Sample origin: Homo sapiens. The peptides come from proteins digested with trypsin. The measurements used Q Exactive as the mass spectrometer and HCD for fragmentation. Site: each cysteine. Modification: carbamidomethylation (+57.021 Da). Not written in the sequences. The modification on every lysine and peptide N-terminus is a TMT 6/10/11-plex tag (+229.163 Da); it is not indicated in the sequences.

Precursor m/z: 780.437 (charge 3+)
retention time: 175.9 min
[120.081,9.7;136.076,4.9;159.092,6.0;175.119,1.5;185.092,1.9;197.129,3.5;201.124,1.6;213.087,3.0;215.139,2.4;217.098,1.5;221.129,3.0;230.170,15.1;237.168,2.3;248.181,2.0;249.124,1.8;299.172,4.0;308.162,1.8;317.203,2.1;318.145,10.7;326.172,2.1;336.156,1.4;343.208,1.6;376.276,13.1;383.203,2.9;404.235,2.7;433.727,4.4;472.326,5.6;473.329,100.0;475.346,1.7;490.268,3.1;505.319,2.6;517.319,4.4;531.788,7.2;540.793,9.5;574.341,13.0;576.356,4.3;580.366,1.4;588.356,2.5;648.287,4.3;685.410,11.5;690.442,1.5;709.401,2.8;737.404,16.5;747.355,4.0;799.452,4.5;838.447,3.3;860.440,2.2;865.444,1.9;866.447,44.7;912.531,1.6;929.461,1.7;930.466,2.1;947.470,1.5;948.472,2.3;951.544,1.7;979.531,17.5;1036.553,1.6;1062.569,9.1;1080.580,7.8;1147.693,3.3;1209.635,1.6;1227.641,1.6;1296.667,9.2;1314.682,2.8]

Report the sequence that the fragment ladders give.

Precursor at m/z 780.437 and 3+, hence neutral mass 2338.289 Da.

We read the y series from the C-terminus, starting from water plus a proton (19.018):
y1 376.276: +357.258 = K(+229.16)
y2 473.329: +97.053 = P
y3 588.356: +115.027 = D
y4 685.410: +97.054 = P
y5 799.452: +114.042 = N
y6 912.531: +113.079 = L/I
What remains between the final y ion and the whole peptide (MH+)? 1426.77 = residues left unassigned

The b ions, taken from the N-terminus, build up from a proton (1.007):
b1 317.203: +316.196 = S with the terminal +229.16
b2 404.235: +87.032 = S
b3 517.319: +113.084 = L/I
b4 574.341: +57.022 = G
b5 737.404: +163.063 = Y
b6 866.447: +129.043 = E
b7 979.531: +113.084 = L/I
b8 1080.580: +101.049 = T
b9 1227.641: +147.061 = F
b10 1314.682: +87.041 = S

Given the precursor mass, the b ion at 1314.682 and the y ion at 912.531 break bonds that are 113.09 apart: L/I

Assigned peptide SSLGYEITFSLLNPDPK, theoretical mass 2338.283 Da. These steps cannot tell L from I.

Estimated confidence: 0.99
Explained peaks:
473.33,y2
866.45,b6
979.53,b7
737.40,b5
230.17,cleaved tag
376.28,y1
574.34,b4
685.41,y4
318.15,internal TFS-H2O
120.08,F immonium
1296.67,b10-H2O
1062.57,b8-H2O
1080.58,b8
136.08,Y immonium
799.45,y5
517.32,b3
197.13,internal IT-H2O
838.45,a6
213.09,internal PD
221.13,internal TF-CO
1314.68,b10
404.24,b2
588.36,y3
215.14,internal IT
237.17,y2 2+
317.20,b1
185.09,internal PD-CO
249.12,internal TF
912.53,y6
201.12,internal SL
1209.64,b9-H2O
1227.64,b9
343.21,y4 2+
336.16,internal TFS